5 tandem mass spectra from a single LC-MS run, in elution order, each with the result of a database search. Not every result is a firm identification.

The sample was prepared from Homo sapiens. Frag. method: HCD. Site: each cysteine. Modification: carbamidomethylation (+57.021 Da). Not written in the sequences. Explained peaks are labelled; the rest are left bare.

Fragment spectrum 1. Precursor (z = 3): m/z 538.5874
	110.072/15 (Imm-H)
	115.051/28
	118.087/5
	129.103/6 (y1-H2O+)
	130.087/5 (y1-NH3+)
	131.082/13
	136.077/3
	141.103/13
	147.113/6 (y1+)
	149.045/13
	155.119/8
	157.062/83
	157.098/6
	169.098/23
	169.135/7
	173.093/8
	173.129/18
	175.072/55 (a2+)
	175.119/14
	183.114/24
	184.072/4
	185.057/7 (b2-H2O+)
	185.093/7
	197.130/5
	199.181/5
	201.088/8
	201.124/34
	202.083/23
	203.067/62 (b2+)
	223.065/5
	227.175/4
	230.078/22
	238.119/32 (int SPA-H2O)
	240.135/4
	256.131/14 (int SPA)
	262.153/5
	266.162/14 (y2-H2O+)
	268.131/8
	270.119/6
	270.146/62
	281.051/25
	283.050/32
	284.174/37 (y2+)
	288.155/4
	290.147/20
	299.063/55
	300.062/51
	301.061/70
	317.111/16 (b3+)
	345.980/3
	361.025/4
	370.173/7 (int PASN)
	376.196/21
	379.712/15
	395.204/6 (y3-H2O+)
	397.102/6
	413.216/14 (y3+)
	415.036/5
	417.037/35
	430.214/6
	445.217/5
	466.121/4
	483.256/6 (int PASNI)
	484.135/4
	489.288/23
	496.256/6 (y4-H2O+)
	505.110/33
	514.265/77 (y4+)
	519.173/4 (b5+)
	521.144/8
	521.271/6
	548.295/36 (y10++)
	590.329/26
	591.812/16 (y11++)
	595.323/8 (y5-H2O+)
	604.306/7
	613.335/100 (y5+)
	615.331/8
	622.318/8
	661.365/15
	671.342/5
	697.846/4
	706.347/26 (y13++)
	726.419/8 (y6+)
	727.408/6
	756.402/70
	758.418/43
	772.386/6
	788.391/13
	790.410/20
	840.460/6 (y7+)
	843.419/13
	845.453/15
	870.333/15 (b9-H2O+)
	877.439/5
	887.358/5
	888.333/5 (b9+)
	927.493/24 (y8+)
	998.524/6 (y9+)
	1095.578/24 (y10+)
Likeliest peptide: SDNN[+0.9840]SPASNIVTEHK
Certainty: probable
Competing matches: SDN[+0.9840]NSPASNIVTEHK (unlikely)
The fragments leave the site open.

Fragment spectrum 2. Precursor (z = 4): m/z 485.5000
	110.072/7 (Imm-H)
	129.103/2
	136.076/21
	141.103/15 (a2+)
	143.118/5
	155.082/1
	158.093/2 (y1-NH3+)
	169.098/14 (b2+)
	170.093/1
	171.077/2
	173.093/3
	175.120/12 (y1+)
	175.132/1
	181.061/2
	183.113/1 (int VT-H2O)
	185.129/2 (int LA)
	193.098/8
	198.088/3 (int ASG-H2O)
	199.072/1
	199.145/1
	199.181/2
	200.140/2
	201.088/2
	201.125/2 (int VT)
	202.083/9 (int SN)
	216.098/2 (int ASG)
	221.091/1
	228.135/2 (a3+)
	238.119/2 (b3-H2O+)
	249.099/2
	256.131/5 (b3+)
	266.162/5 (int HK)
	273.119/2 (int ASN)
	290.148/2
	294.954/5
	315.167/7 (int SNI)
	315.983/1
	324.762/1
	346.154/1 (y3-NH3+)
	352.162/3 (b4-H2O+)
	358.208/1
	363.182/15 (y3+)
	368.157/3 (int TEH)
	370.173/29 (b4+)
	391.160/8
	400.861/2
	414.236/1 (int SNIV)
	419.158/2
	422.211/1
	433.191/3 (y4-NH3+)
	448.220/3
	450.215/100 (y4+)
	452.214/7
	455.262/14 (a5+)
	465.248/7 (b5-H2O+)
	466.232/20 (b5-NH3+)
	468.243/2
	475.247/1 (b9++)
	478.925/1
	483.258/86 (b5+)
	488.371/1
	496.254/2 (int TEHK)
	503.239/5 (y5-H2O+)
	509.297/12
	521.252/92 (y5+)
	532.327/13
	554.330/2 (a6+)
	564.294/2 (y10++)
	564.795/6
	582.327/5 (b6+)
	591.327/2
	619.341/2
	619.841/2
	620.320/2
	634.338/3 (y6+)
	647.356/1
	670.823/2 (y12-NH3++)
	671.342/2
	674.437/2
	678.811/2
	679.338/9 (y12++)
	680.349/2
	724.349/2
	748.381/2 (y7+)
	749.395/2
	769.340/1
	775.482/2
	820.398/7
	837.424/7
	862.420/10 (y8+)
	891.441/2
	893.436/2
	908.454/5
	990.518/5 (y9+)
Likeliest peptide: PASNIVTEHKNNLASGMR
Certainty: confident
Competing matches: none in contention

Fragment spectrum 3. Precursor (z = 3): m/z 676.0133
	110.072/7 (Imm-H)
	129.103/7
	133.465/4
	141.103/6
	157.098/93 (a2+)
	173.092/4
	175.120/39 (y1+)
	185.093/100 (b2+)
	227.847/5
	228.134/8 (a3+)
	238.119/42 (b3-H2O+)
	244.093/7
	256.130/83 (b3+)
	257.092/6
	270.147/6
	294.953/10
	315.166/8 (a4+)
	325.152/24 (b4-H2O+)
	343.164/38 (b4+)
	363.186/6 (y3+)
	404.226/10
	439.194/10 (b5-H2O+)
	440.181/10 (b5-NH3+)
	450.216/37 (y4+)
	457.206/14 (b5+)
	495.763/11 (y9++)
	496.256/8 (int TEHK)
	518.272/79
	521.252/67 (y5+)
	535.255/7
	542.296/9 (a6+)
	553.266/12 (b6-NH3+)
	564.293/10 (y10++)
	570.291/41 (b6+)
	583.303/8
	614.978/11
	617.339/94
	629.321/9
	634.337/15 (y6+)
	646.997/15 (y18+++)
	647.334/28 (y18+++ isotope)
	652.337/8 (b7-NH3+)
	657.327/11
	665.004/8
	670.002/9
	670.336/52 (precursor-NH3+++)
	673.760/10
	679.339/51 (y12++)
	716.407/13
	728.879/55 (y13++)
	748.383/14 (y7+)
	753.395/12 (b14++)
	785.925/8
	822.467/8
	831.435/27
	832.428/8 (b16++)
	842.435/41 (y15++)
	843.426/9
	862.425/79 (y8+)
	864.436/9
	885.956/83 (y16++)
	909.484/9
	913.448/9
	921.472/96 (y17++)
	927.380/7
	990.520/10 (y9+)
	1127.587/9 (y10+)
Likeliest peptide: SPASNIVTEHKNNLASGMR
Certainty: confident
Competing matches: none in contention

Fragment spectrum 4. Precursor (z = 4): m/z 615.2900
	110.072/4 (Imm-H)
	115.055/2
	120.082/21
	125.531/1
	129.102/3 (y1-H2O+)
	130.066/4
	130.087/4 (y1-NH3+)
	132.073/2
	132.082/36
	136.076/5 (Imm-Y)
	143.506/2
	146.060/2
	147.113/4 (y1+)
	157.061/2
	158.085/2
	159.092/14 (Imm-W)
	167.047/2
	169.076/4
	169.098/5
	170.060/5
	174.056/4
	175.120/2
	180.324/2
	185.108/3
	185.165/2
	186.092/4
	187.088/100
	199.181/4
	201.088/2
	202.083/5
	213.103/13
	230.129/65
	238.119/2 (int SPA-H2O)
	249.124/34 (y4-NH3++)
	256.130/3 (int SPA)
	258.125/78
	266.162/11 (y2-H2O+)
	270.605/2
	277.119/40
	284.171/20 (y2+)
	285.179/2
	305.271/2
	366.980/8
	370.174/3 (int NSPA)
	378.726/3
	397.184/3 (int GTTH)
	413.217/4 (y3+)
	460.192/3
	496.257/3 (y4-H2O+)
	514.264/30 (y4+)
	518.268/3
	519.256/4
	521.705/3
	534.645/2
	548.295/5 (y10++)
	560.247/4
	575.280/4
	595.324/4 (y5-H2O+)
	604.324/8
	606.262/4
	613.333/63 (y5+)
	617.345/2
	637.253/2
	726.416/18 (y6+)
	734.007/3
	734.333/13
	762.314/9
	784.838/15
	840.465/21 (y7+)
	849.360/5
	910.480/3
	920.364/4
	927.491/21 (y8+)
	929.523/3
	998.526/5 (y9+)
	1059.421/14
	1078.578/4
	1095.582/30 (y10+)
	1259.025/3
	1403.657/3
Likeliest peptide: VWGTTHYSDN[+0.9840]NSPASNIVTEHK
Certainty: possible
Competing matches: VWGTTHYSDNN[+0.9840]SPASNIVTEHK (unlikely)
The fragments leave the site open.

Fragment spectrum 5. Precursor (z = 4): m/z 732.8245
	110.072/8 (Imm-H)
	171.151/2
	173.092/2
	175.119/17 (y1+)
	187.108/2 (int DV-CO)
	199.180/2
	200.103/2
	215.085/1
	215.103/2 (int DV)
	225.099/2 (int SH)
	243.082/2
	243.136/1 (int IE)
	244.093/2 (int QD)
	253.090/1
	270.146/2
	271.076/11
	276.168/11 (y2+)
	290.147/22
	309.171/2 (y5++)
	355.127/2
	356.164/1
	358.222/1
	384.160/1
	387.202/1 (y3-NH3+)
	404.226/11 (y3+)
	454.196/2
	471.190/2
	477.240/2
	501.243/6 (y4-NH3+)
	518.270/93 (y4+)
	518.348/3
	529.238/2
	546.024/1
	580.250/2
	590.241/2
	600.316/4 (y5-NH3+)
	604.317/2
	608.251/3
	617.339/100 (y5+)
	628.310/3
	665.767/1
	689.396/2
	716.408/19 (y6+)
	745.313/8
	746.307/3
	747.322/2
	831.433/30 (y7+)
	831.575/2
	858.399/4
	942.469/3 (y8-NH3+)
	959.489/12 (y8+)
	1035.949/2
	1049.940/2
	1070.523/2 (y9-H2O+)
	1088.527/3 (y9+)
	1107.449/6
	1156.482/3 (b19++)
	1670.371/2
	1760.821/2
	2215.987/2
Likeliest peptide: [+43.0058]-EISHHISSCDDRSCIEQDVVNQTR
Certainty: probable
Competing matches: none in contention